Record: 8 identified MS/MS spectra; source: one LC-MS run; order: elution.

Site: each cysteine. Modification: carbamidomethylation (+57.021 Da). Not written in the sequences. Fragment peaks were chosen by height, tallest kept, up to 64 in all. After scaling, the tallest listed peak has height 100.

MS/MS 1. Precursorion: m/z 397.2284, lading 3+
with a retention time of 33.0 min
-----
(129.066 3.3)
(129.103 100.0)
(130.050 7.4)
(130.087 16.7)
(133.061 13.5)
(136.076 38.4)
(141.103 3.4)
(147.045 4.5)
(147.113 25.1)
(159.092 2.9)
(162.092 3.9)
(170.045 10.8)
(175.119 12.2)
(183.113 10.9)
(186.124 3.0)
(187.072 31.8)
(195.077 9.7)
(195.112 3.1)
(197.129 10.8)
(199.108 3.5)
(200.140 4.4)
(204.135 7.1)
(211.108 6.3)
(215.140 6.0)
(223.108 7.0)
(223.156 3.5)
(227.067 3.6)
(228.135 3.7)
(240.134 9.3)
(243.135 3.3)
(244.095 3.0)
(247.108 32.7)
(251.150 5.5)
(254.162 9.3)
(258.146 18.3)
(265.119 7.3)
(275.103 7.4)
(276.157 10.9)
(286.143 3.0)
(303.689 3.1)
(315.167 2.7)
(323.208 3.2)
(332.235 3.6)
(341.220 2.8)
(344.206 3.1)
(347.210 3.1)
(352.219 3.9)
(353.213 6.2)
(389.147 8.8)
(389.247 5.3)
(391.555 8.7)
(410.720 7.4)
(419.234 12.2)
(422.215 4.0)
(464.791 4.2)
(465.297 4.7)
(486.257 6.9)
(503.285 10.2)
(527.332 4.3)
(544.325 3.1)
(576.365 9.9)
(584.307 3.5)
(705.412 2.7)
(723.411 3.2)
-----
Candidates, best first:
- [Gln->pyro-Glu]-QLKPRPPKEN [strong, 90%]
Elemental formula: C53H88N16O15
Backbone bonds with an ion: 5 of 9
Protein match: Gasp (733010, Q1HPN5)
Peak assignments: 133.061 (y1) | 584.307 (y5) | 419.234 (y7++) | 353.213 (b3) | 303.689 (b5++) | 352.219 (b6++) | 464.791 (b8++) | 244.095 (y2-H2O) | 410.720 (y7-NH3++) | 197.129 (a2) | 391.555 (parent-NH3+++) | 465.297 (b8++ isotope)

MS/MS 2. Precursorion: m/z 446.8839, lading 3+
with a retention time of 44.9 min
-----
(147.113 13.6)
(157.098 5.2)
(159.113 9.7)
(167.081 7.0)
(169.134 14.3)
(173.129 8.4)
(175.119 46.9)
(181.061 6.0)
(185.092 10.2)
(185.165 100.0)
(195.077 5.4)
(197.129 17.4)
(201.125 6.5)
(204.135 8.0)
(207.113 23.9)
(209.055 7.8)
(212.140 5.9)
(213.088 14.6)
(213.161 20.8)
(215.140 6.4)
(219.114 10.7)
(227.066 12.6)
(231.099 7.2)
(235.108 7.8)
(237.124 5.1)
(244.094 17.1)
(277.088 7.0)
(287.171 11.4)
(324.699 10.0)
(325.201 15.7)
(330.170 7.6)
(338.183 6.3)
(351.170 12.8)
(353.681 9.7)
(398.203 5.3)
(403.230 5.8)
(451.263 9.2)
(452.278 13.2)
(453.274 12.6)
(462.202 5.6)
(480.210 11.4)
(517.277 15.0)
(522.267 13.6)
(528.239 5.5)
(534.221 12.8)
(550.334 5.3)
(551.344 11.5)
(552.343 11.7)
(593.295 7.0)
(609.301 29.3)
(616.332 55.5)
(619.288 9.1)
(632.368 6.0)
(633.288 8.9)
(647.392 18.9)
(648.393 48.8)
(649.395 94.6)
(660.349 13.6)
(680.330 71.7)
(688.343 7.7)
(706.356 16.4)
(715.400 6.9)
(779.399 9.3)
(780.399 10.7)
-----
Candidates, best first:
- KM[Oxidation]EEVPSAFER [strong, 90%]
Elemental formula: C57H91N15O20S
Backbone bonds with an ion: 5 of 10
Peak assignments: 175.119 (y1) | 522.267 (y4) | 609.301 (y5) | 706.356 (y6) | 353.681 (y6++) | 534.221 (b4) | 633.288 (b5) | 688.343 (y6-H2O) | 212.140 (b2-CH4SO)
Likely interfering peptide: LVSLEM[Oxidation]GK, charge 2, m/z 446.75; its peaks: 147.113 (y1) | 204.135 (y2) | 213.161 (b2) | 351.170 (y3) | 593.295 (y5) | 680.330 (y6) | 779.399 (y7)

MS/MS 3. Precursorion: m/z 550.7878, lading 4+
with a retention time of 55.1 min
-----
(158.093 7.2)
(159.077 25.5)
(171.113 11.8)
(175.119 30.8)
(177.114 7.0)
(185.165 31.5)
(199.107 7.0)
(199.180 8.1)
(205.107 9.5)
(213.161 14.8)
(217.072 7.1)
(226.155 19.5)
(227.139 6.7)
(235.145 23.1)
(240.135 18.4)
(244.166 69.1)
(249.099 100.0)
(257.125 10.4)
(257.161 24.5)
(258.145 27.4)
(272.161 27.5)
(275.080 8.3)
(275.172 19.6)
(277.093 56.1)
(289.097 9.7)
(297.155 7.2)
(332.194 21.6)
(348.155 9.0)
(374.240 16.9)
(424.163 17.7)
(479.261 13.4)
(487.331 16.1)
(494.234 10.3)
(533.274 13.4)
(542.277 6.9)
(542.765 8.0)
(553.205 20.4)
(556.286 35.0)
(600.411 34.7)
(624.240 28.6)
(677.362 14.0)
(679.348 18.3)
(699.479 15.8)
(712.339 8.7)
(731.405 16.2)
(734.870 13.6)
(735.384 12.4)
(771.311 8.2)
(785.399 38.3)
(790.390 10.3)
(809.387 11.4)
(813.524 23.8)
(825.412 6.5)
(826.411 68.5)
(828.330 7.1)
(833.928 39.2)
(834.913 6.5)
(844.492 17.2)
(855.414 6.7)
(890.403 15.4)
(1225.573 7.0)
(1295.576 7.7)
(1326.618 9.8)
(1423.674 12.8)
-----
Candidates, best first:
- SAIVYPTDNLRPEDEQKPK [strong, 90%]
Elemental formula: C96H154N26O33
Backbone bonds with an ion: 7 of 18
Peak assignments: 244.166 (y2) | 677.362 (y11++) | 734.870 (y12++) | 785.399 (y13++) | 833.928 (y14++) | 556.286 (y14+++) | 159.077 (b2) | 272.161 (b3) | 226.155 (y2-H2O) | 227.139 (y2-NH3) | 825.412 (y14-NH3++)

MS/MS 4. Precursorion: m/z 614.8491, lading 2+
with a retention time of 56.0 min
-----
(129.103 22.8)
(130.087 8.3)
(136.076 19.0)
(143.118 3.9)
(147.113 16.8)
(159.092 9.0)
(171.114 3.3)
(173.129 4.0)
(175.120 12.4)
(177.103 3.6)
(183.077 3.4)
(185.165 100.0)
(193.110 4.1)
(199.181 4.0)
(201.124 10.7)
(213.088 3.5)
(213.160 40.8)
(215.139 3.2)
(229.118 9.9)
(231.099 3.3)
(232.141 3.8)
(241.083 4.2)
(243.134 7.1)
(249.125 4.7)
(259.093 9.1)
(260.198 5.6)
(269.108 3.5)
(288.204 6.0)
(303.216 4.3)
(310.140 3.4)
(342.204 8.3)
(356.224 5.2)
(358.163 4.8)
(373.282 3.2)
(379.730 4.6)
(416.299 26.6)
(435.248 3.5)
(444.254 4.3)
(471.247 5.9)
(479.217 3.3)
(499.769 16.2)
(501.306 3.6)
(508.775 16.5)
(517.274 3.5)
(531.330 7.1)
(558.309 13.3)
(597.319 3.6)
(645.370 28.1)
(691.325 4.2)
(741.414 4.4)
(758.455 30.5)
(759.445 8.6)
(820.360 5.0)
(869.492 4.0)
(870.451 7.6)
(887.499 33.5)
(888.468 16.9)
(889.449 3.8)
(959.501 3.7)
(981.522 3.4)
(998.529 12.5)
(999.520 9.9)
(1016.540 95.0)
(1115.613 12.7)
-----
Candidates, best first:
- LVEELNDLRK [very strong, 99%]
Elemental formula: C53H93N15O18
Backbone bonds with an ion: 9 of 9
Peak assignments: 147.113 (y1) | 303.216 (y2) | 416.299 (y3) | 531.330 (y4) | 645.370 (y5) | 758.455 (y6) | 379.730 (y6++) | 887.499 (y7) | 444.254 (y7++) | 1016.540 (y8) | 508.775 (y8++) | 1115.613 (y9) | 558.309 (y9++) | 213.160 (b2) | 342.204 (b3) | 471.247 (b4) | 129.103 (y1-H2O) | 130.087 (y1-NH3) | 869.492 (y7-H2O) | 435.248 (y7-H2O++) | 998.529 (y8-H2O) | 999.520 (y8-NH3) | 499.769 (y8-H2O++) | 185.165 (a2) | 201.124 (internal-VE-CO) | 215.139 (internal-EL-CO) | 229.118 (internal-VE) | 231.099 (internal-EE-CO) | 241.083 (internal-EE-H2O) | 243.134 (internal-EL) | 259.093 (internal-EE) | 358.163 (internal-VEE)

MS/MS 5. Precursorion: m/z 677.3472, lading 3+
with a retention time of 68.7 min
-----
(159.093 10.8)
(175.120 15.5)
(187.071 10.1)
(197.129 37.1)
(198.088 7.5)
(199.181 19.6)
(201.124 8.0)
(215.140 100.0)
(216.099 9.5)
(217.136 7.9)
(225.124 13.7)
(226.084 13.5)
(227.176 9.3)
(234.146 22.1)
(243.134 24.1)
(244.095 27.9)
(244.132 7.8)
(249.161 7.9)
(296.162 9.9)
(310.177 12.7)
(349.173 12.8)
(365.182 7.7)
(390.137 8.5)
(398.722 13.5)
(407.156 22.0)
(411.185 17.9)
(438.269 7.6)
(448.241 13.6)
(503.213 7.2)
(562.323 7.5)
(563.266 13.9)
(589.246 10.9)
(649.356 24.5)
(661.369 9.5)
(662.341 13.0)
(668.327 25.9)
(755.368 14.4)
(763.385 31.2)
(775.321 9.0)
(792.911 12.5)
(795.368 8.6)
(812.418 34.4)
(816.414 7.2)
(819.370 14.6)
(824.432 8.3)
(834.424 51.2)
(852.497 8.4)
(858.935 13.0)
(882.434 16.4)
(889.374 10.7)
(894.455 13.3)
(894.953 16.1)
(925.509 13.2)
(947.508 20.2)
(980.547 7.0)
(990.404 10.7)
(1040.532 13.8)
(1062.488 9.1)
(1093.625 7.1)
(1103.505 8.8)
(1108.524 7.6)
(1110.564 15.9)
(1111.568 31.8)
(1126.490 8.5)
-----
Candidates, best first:
- ELADQNEHLQSLVDKYK [strong, 90%]
Elemental formula: C88H140N24O31
Backbone bonds with an ion: 7 of 16
Peak assignments: 310.177 (y2) | 438.269 (y3) | 852.497 (y7) | 980.547 (y8) | 1093.625 (y9) | 858.935 (y14++) | 894.455 (y15++) | 243.134 (b2) | 792.911 (y13-NH3++) | 225.124 (b2-H2O) | 296.162 (b3-H2O) | 411.185 (b4-H2O) | 215.140 (a2) | 894.953 (y15++ isotope)
Likely interfering peptide: QDYLATVDVDSK, charge 2, m/z 677.34; its peaks: 234.146 (y2) | 244.095 (b2) | 349.173 (y3) | 407.156 (b3) | 448.241 (y4) | 563.266 (y5) | 662.341 (y6) | 763.385 (y7) | 834.424 (y8) | 947.508 (y9) | 1110.564 (y10)

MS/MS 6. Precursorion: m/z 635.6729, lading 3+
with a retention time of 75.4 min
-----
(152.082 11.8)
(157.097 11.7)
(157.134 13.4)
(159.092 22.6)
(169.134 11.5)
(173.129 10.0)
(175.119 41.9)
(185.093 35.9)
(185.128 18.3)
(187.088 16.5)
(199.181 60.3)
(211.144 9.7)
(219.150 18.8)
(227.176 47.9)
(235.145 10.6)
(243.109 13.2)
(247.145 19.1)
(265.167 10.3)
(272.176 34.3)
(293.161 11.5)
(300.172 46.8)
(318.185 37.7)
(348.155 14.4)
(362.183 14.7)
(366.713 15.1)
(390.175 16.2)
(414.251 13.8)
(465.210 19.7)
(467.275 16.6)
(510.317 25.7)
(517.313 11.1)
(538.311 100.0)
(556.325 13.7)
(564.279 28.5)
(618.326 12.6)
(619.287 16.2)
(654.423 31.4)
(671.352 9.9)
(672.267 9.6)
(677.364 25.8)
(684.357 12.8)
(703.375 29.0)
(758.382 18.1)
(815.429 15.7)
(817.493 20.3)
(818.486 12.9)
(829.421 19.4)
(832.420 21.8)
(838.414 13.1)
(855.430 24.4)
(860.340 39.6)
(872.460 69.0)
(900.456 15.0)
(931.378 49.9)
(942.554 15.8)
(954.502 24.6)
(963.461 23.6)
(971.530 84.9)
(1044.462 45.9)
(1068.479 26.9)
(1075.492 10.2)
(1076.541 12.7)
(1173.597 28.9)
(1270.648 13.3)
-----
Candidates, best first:
- RAPAAAPPPLMEGEALASR [very strong, 99%]
Elemental formula: C82H137N25O25S
Backbone bonds with an ion: 10 of 18
Peak assignments: 175.119 (y1) | 517.313 (y5) | 703.375 (y7) | 832.420 (y8) | 963.461 (y9) | 1076.541 (y10) | 1173.597 (y11) | 1270.648 (y12) | 684.357 (y13++) | 467.275 (b5) | 538.311 (b6) | 318.185 (b7++) | 366.713 (b8++) | 942.554 (b10) | 510.317 (a6)

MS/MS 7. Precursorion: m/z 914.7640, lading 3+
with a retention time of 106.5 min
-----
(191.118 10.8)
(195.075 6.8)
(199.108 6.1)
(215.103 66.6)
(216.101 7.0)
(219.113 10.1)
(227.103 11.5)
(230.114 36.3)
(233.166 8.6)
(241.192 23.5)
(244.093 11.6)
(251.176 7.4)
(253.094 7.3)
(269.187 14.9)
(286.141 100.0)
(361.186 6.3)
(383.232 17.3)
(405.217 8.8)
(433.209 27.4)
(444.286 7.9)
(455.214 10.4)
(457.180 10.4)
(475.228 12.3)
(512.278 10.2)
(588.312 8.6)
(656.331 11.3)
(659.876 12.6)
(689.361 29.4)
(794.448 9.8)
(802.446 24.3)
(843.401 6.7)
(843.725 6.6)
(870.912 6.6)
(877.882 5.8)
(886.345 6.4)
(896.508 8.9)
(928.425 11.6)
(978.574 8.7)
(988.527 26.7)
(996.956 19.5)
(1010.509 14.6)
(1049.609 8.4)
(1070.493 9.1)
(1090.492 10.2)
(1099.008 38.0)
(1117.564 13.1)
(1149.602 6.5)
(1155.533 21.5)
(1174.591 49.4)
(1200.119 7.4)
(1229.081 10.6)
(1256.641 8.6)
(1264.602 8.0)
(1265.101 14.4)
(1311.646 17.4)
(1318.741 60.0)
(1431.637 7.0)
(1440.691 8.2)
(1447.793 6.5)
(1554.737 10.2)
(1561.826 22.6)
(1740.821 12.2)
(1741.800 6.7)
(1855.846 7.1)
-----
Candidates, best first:
- DVAFIGFHDWNEHGEWLTINGER [very strong, 99%]
Elemental formula: C125H172N34O37
Backbone bonds with an ion: 19 of 22
Protein match: C-type lectin domain-containing protein (101736745, A0A8R2AI98)
Peak assignments: 361.186 (y3) | 475.228 (y4) | 588.312 (y5) | 689.361 (y6) | 802.446 (y7) | 988.527 (y8) | 1117.564 (y9) | 1174.591 (y10) | 1311.646 (y11) | 656.331 (y11++) | 1440.691 (y12) | 1554.737 (y13) | 1740.821 (y14) | 870.912 (y14++) | 1855.846 (y15) | 928.425 (y15++) | 996.956 (y16++) | 1070.493 (y17++) | 1099.008 (y18++) | 1155.533 (y19++) | 1229.081 (y20++) | 1264.602 (y21++) | 843.401 (y21+++) | 215.103 (b2) | 286.141 (b3) | 433.209 (b4) | 1431.637 (b12) | 877.882 (b15++) | 1090.492 (y18-NH3++) | 405.217 (a4) | 191.118 (internal-AF-CO) | 216.101 (internal-NE-CO) | 219.113 (internal-AF) | 244.093 (internal-NE) | 253.094 (internal-HD) | 1265.101 (y21++ isotope)

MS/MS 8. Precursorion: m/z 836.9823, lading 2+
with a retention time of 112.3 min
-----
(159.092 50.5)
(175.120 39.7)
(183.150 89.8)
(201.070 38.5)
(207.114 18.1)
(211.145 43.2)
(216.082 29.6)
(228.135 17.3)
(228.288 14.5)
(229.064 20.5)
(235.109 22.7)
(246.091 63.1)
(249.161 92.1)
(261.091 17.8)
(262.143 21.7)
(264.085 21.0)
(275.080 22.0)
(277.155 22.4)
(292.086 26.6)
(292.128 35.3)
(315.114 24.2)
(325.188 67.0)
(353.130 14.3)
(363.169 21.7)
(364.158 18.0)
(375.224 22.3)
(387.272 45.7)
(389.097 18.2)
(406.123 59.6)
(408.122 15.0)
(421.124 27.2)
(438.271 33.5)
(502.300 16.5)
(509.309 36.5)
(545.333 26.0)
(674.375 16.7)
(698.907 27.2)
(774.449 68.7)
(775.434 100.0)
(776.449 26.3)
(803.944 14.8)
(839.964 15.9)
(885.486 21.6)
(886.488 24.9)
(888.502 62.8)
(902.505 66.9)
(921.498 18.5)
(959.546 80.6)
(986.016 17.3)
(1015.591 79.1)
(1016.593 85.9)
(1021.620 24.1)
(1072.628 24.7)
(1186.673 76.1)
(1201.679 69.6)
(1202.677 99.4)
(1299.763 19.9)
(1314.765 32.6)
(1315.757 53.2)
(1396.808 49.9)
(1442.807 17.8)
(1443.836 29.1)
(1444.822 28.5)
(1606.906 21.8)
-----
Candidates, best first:
- YIPLNLAITEGIIDK [very strong, 99%]
Elemental formula: C78H129N17O23
Backbone bonds with an ion: 11 of 14
Peak assignments: 262.143 (y2) | 375.224 (y3) | 545.333 (y5) | 674.375 (y6) | 775.434 (y7) | 888.502 (y8) | 959.546 (y9) | 1072.628 (y10) | 1186.673 (y11) | 1299.763 (y12) | 1396.808 (y13) | 698.907 (y13++) | 277.155 (b2) | 249.161 (a2) | 325.188 (internal-PLN) | 438.271 (internal-IPLN) | 509.309 (internal-PLNLA)
Likely interfering peptide: MNCMEYAYQLWLQGSKDIVR, charge 3, m/z 835.73; its peaks: 175.120 (y1) | 246.091 (b2) | 387.272 (y3) | 406.123 (b3) | 502.300 (y4) | 774.449 (y7) | 902.505 (y8) | 1015.591 (y9) | 1201.679 (y10) | 1314.765 (y11)

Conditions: This one is from Bombyx mori. Sample details: material: whole animal; time: pupa, day 3 post-pupation; stage: pupa. The digestion used trypsin. Fragmentation by HCD; spectra measured on Orbitrap Exploris 480.